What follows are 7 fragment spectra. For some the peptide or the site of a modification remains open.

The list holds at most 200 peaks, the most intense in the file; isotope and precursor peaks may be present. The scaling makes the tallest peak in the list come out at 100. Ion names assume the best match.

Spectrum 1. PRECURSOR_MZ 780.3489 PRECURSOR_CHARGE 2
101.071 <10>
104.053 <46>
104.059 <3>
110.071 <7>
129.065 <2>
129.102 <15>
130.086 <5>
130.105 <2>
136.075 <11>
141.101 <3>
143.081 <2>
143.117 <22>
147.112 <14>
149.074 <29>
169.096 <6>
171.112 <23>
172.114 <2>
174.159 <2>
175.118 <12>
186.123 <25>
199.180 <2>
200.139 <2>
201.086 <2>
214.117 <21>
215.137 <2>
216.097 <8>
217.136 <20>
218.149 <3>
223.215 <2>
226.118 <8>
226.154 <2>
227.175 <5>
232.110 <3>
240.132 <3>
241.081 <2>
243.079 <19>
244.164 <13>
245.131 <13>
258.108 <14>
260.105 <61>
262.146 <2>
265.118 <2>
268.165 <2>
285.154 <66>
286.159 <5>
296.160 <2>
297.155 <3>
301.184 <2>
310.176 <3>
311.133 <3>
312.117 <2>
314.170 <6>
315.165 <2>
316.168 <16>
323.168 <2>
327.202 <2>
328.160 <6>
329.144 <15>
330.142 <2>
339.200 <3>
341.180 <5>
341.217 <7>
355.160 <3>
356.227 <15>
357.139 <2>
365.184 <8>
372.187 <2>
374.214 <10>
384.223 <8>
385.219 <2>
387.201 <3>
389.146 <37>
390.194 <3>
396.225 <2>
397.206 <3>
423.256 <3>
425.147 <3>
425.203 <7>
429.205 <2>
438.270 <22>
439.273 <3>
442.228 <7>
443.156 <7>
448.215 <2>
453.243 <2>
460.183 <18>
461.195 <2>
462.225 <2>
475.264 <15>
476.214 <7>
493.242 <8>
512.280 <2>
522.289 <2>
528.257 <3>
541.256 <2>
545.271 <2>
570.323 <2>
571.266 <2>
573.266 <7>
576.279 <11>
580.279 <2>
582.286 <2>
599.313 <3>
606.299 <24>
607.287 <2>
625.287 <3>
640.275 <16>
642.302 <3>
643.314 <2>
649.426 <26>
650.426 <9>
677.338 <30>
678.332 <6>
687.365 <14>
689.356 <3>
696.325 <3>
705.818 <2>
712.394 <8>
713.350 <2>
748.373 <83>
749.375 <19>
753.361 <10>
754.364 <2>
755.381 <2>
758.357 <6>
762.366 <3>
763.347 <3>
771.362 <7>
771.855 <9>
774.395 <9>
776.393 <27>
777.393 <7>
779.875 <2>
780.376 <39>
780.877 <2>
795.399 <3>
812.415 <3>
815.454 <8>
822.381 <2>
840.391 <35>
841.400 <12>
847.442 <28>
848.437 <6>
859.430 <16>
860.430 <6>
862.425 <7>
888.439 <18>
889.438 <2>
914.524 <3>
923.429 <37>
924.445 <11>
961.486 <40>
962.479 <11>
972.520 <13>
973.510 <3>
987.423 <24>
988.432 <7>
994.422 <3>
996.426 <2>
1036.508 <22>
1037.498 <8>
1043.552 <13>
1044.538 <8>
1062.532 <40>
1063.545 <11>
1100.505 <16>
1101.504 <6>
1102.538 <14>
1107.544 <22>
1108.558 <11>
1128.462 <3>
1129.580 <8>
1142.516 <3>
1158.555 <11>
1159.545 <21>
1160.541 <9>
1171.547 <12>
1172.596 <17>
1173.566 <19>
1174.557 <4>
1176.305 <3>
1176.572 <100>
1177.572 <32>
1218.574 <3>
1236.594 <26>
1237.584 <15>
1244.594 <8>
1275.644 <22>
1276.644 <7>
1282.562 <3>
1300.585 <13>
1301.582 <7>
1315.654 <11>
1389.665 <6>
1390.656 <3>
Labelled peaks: y1 147.112, y2 218.149, y5 640.275, y6 753.361, y7 840.391, y8 987.423, y9 1100.505, y10 1171.547, y11 1300.585, b2 260.105, b3 389.146, b4 460.183, b5 573.266, y1-H2O 129.102, y1-NH3 130.086, y2-H2O 200.139, y7-H2O 822.381, y8-CH4SO 923.429, y9-CH4SO 1036.508, y10-CH4SO 1107.544, y11-CH4SO 1236.594, y12-H2O++ 705.818, b2-NH3 243.079, b4-NH3 443.156, a2 232.110, a5 545.271, internal-EAL-H2O 296.160, internal-QEA-H2O 311.133, internal-EAL 314.170, internal-QEA 329.144, internal-QEAL 442.228, imm Q 101.071, imm M 104.053, y1-H2O M+1 130.105, y6 M+1 754.364, y7 M+1 841.400, y8 M+1 988.432, y9 M+1 1101.504, y11 M+1 1301.582
Candidates, best first: {"MQEALM[Oxidation]SLMQM[Dioxidation]AK": "50%", "MQEALM[Oxidation]SLM[Dioxidation]QMAK": "40%", "none of these": "10%"}

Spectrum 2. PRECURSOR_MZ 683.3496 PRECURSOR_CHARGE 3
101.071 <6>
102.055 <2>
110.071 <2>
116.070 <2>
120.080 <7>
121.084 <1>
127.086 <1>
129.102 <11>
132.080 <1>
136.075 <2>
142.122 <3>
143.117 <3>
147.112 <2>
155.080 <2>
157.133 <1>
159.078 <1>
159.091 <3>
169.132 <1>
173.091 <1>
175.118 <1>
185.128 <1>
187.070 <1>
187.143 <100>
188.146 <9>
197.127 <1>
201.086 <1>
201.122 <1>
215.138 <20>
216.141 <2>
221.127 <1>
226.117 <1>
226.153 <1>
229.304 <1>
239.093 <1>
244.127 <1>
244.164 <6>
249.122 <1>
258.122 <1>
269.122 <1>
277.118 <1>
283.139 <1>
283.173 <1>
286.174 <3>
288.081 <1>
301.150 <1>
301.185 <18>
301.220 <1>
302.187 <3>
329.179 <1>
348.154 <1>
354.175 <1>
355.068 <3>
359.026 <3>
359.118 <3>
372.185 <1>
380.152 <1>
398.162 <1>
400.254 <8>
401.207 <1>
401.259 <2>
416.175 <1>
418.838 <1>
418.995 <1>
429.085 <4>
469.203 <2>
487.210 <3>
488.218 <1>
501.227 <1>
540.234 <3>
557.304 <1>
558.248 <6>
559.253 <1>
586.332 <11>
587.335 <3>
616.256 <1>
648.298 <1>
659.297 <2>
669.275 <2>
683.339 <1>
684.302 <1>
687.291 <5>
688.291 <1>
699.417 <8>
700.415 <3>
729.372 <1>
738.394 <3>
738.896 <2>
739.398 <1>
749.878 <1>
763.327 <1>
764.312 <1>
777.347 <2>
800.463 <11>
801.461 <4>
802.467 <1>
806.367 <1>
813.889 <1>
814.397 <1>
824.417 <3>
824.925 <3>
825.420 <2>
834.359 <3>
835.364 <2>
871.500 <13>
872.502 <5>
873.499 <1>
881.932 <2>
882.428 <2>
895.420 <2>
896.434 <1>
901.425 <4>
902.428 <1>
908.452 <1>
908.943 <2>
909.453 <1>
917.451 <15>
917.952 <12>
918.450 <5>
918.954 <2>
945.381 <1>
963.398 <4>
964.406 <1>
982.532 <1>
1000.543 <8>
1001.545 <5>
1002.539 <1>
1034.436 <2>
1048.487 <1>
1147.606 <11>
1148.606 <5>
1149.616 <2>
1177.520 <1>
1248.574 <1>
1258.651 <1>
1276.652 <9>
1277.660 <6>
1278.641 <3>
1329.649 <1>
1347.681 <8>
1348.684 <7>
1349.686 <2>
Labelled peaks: y1 147.112, y2 244.164, y3 301.185, y4 400.254, y5 586.332, y6 699.417, y7 800.463, y8 871.500, y9 1000.543, y10 1147.606, y11 1276.652, y12 1347.681, y13++ 738.394, y15++ 824.417, y16++ 881.932, y17++ 917.451, b2 215.138, b3 286.174, b9 901.425, b10 1048.487, b12 1248.574, y1-H2O 129.102, y2-H2O 226.153, y3-H2O 283.173, y9-H2O 982.532, y11-H2O 1258.651, y17-H2O++ 908.452, y17-NH3++ 908.943, b2-H2O 197.127, a2 187.143, internal-GP-CO 127.086, internal-GP 155.080, internal-IA-CO 157.133, internal-AN[Deamidated]-CO 159.078, internal-AT 173.091, internal-IA 185.128, internal-AN[Deamidated] 187.070, internal-AE 201.086, internal-DK 244.127, internal-EF-CO 249.122, internal-EF 277.118, internal-N[Deamidated]GD 288.081, internal-GDK 301.150, internal-KAE 329.179, internal-AEF 348.154, internal-AN[Deamidated]GD 359.118, internal-GDKA 372.185, internal-N[Deamidated]GDK 416.175, imm E 102.055, imm F 120.080, imm W 159.091, imm F M+1 121.084, a2 M+1 188.146, b2 M+1 216.141, y3 M+1 302.187, y4 M+1 401.259, y5 M+1 587.335, y6 M+1 700.415, y13++ M+1 738.896, y13++ M+2 739.398, y7 M+1 801.461, y7 M+2 802.467, y15++ M+1 824.925, y15++ M+2 825.420, y8 M+1 872.502, y8 M+2 873.499, y16++ M+1 882.428, b9 M+1 902.428, y17-NH3++ M+1 909.453, y17++ M+1 917.952, y17++ M+2 918.450, y17++ M+3 918.954, y9 M+1 1001.545, y10 M+1 1148.606, y10 M+2 1149.616, y11 M+1 1277.660, y12 M+1 1348.684, y12 M+2 1349.686
Candidates, best first: {"TIAN[Deamidated]GDKAEFEATLWVGPK": "99%"}
Modifications: deamidation on N4
Molecular formula: C93H142N22O30
Calculated mass: 2047.0262 Da
Bond coverage: 16 of 18
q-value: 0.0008

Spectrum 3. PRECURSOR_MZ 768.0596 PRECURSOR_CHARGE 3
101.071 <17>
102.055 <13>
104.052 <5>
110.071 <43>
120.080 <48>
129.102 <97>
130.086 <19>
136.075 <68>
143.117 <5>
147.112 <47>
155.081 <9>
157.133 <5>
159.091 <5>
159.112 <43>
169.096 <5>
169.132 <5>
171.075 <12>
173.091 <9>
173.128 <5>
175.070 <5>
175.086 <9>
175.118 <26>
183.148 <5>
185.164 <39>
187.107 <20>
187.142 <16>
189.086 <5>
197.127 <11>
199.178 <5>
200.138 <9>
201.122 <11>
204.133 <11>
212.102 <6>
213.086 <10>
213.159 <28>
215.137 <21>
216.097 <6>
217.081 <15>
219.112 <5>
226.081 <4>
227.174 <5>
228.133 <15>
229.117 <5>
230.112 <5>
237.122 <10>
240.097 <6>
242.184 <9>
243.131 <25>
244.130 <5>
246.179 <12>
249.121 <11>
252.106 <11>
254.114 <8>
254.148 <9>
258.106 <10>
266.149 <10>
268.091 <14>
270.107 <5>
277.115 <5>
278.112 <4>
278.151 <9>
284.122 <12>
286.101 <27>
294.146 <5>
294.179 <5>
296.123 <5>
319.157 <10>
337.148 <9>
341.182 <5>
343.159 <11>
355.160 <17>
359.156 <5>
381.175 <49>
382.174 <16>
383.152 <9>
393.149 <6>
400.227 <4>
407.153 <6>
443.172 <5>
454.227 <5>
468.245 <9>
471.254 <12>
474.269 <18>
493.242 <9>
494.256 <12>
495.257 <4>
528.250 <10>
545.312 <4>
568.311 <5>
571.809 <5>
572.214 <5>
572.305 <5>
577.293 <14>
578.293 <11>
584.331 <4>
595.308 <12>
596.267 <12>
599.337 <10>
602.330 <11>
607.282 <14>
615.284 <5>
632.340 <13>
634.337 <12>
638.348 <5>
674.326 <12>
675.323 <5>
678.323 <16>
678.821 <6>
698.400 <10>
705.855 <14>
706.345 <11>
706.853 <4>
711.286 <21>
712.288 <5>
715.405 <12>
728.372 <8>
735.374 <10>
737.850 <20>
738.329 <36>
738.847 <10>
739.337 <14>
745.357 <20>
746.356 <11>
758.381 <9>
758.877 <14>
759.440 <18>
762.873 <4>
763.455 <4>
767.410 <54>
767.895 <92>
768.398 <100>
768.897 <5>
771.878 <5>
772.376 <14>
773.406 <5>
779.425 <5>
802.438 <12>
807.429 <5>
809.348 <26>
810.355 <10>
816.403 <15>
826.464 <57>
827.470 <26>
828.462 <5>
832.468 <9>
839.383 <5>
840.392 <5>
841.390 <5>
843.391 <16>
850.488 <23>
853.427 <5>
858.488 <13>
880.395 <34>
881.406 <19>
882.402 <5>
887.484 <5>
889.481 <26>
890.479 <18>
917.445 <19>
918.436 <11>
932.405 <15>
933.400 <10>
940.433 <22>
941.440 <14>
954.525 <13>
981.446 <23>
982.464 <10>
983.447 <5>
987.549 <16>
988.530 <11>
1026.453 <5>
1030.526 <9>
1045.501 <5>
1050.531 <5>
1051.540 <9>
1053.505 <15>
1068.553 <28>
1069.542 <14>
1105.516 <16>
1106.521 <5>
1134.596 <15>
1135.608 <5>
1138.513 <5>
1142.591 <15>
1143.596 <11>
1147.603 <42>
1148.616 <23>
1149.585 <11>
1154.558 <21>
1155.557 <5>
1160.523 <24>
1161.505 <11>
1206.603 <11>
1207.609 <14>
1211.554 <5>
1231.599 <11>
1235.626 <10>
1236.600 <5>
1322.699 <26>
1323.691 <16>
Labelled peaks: y1 147.112, y2 294.146, y4 493.242, y5 607.282, y6 738.329, y8 880.395, y9 981.446, y14++ 737.850, b2 243.131, b5 599.337, b6 698.400, b7 826.464, y1-H2O 129.102, y1-NH3 130.086, y6-CH4SO 674.326, y7-CH4SO 745.357, y8-CH4SO 816.403, y9-CH4SO 917.445, y10-CH4SO 1030.526, y11-H2O++ 596.267, y14-CH4SO++ 705.855, b11-NH3++ 595.308, b15-NH3++ 773.406, a2 215.137, imm Q 101.071, imm E 102.055, imm M 104.052, y6 M+1 739.337, y7-CH4SO M+1 746.356, b7 M+1 827.470, y8 M+1 881.406, y8 M+2 882.402
Candidates, best first: {"IEIKDVQPPADLTAAMNAQM[Oxidation]K isolated at M+2": "50%", "IEIKDVQPPADLTAAM[Oxidation]NAQMK isolated at M+2": "35%"}

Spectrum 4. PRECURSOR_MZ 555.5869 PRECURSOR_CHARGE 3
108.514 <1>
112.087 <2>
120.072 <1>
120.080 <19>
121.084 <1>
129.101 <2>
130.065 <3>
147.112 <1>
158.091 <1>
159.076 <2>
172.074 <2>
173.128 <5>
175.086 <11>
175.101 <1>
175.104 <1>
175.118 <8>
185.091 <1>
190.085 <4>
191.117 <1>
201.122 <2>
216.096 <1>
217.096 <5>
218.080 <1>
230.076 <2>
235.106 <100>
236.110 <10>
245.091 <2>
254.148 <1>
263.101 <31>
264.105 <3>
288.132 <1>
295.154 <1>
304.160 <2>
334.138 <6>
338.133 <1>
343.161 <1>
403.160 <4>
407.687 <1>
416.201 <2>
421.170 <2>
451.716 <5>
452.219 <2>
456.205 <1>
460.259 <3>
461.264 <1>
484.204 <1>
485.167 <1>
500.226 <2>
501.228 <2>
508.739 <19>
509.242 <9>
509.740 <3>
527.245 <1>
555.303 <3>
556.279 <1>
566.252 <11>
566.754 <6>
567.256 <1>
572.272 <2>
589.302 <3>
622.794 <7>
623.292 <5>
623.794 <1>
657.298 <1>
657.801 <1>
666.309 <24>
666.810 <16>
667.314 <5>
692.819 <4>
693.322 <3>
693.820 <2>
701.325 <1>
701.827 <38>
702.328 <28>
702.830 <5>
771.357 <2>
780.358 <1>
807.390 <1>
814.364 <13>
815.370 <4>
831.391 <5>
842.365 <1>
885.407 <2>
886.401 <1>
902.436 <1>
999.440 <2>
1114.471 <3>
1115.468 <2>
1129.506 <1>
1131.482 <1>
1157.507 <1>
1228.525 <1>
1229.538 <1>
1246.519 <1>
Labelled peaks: y1 175.118, y2 304.160, y3 460.259, y4 589.302, y4++ 295.154, y6 831.391, y6++ 416.201, y7 902.436, y7++ 451.716, y8++ 508.739, y9++ 566.252, y10++ 622.794, y11++ 666.309, y12++ 701.827, b2 263.101, b3 334.138, b4 421.170, y1-NH3 158.091, y4-NH3 572.272, y6-NH3 814.364, y6-NH3++ 407.687, y7-NH3 885.407, y8-NH3 999.440, y8-NH3++ 500.226, y9-NH3 1114.471, y11-H2O++ 657.298, y11-NH3++ 657.801, y12-H2O++ 692.819, b2-H2O 245.091, b4-H2O 403.160, a2 235.106, internal-AS 159.076, internal-SI-CO 173.128, internal-AP[Oxidation] 185.091, internal-SI 201.122, internal-DN 230.076, internal-IDN 343.161, imm R-NH3 112.087, imm F 120.080, imm F M+1 121.084, a2 M+1 236.110, b2 M+1 264.105, y7++ M+1 452.219, y3 M+1 461.264, y8++ M+1 509.242, y8++ M+2 509.740, y9++ M+1 566.754, y9++ M+2 567.256, y10++ M+1 623.292, y10++ M+2 623.794, y11++ M+1 666.810, y11++ M+2 667.314, y12-H2O++ M+1 693.322, y12-H2O++ M+2 693.820, y12++ M+1 702.328, y12++ M+2 702.830, y6-NH3 M+1 815.370, y9-NH3 M+1 1115.468
Candidates, best first: {"DFASIDNAP[Oxidation]EERER": "75%", "none of these": "25%"}

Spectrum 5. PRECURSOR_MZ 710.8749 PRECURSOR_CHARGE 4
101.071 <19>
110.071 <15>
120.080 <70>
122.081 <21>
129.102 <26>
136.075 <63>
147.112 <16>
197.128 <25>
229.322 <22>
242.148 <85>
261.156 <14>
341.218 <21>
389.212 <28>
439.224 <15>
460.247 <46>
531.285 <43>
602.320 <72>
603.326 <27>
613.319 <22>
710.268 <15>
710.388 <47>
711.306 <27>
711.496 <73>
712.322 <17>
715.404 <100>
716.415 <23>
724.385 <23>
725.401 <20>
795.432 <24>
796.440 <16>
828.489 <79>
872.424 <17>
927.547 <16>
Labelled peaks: y1 147.112, y2 261.156, y4 389.212, y5 460.247, y6 531.285, y7 602.320, y8 715.404, y9 828.489, y10 927.547, b3 242.148, b4 341.218, b9 724.385, b10 795.432, y1-H2O 129.102, imm Q 101.071, imm F 120.080, y7 M+1 603.326, b10 M+1 796.440
Candidates, best first: {"AAVVSGPAAAAAVEEQTEFNVILAAAGANK": "90%"}
Modifications: none
Molecular formula: C124H202N34O42
Calculated mass: 2839.4716 Da
Bond coverage: 13 of 29
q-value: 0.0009
Specificity: one end was not made by the enzyme

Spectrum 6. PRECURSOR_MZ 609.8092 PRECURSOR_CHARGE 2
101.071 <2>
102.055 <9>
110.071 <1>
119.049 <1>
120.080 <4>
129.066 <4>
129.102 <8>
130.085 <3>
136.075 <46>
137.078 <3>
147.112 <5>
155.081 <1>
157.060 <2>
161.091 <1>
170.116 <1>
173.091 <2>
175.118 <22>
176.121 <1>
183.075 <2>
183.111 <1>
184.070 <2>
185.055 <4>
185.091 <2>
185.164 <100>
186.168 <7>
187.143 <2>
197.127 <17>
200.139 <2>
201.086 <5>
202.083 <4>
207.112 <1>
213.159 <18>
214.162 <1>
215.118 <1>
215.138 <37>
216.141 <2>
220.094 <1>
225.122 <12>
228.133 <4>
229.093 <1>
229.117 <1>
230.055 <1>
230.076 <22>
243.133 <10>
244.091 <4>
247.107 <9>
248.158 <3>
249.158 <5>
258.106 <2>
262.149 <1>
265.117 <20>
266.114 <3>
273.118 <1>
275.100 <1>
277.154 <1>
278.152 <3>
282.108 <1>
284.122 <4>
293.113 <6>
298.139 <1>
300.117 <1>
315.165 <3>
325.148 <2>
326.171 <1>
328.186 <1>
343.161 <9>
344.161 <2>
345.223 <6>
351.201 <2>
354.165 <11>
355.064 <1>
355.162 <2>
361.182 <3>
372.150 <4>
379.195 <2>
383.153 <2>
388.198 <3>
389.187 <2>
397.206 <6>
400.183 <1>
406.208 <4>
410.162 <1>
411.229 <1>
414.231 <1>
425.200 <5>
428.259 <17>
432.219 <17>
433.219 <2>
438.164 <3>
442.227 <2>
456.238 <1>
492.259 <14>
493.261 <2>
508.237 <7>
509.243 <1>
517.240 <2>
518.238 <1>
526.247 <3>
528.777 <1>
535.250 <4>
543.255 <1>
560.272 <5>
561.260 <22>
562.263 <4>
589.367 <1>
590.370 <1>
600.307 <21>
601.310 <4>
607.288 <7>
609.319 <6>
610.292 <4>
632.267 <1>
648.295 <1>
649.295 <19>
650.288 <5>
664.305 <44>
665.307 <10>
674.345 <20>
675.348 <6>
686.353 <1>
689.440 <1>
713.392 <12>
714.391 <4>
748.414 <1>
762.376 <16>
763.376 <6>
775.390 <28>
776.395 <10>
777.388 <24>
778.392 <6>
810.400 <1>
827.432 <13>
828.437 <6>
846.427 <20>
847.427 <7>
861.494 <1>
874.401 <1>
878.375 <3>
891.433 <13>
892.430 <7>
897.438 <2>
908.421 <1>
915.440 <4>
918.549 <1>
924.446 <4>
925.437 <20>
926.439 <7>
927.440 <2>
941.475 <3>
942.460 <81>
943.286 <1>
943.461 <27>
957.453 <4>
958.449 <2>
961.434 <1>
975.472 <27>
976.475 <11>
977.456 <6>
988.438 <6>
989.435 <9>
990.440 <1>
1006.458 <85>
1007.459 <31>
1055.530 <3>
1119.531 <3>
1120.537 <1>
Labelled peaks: y1 175.118, y3 345.223, y4 492.259, y5 607.288, y6 664.305, y7 777.388, y8 891.433, y9 1006.458, y10 1119.531, y10++ 560.272, b2 213.159, b3 328.186, b4 442.227, b8 874.401, y4-CH4SO 428.259, y6-CH4SO 600.307, y7-CH4SO 713.392, y8-CH4SO 827.432, y9-CH4SO 942.460, y9-H2O 988.438, y9-NH3 989.435, b4-NH3 425.200, b8-CH4SO 810.400, a2 185.164, a4 414.231, internal-IN[Deamidated]N 343.161, internal-N[Deamidated]NLG 400.183, y1 M+1 176.121, a2 M+1 186.168, b2 M+1 214.162, y4 M+1 493.261, y6-CH4SO M+1 601.310, y6 M+1 665.307, y7-CH4SO M+1 714.391, y7 M+1 778.392, y8-CH4SO M+1 828.437, y8 M+1 892.430, y9-CH4SO M+1 943.461, y9-NH3 M+1 990.440, y9 M+1 1007.459, y10 M+1 1120.537
Candidates, best first: {"VIN[Deamidated]NLGDM[Oxidation]GIR": "98%"}
Modifications: deamidation on N3 and oxidation on M8
Molecular formula: C50H87N15O18S
Calculated mass: 1217.6074 Da
Bond coverage: 9 of 10
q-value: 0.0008

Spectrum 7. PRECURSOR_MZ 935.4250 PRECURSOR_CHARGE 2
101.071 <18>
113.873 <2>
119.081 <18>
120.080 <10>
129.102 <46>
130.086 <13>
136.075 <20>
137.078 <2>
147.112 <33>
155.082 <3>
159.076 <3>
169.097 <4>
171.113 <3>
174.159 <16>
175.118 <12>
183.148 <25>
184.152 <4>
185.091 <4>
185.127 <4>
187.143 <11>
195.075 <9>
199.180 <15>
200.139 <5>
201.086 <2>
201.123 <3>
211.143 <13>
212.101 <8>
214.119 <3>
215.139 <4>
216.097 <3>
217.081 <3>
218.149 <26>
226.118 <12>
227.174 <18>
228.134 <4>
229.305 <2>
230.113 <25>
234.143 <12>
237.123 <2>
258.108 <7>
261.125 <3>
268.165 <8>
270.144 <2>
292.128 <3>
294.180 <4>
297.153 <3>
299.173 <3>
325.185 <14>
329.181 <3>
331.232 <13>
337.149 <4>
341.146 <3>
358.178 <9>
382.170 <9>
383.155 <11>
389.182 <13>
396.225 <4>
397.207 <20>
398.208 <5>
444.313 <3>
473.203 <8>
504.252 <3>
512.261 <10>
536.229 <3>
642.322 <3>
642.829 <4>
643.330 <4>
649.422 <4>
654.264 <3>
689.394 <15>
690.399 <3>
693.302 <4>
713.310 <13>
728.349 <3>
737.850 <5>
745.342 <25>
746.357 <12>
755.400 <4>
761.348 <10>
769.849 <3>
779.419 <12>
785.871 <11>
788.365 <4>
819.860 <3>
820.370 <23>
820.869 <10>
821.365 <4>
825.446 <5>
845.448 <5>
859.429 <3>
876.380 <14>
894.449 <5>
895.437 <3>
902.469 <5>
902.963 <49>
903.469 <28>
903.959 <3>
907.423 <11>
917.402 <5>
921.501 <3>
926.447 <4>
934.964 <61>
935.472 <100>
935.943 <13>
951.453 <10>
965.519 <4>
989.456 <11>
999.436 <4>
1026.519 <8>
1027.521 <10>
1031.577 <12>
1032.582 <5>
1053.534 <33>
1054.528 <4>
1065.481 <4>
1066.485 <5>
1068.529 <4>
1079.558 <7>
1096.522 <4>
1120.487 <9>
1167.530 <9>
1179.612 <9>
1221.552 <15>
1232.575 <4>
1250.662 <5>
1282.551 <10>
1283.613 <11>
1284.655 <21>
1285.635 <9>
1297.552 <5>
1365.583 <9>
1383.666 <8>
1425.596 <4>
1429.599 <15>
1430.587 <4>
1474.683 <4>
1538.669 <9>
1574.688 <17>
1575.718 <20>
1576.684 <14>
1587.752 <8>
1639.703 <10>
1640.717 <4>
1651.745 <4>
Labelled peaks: y1 175.118, y5 504.252, y8 761.348, y9 876.380, y10 989.456, y11 1120.487, y12 1221.552, b2 261.125, b3 389.182, b12 1365.583, b3-CH4SO 325.185, imm Q 101.071
Candidates, best first: {"M[Oxidation]IQMQTMLDAADNSGAR isolated at M+1": "65%", "MIQM[Oxidation]QTMLDAADNSGAR isolated at M+1": "15%", "none of these": "20%"}

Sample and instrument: This one is from Vibrio cholerae O1 biovar El Tor str. N16961. Anti-FLAG co-immunoprecipitation from mid-log LB cultures; SP3 cleanup, reduction, alkylation, trypsin digestion; nanoLC on Acclaim PepMap C18 (50 cm) coupled to Q Exactive Plus; Proteome Discoverer SequestHT search. Conditions of this sample: material: cell lysate immunoprecipitate; genotype: wild type with SPA-tagged vcdP over-expression plasmid; treatment: anti-FLAG pull-down; medium: LB; time: mid-log phase. Proteins were subjected to digestion with trypsin. Measured on Q Exactive Plus (HCD).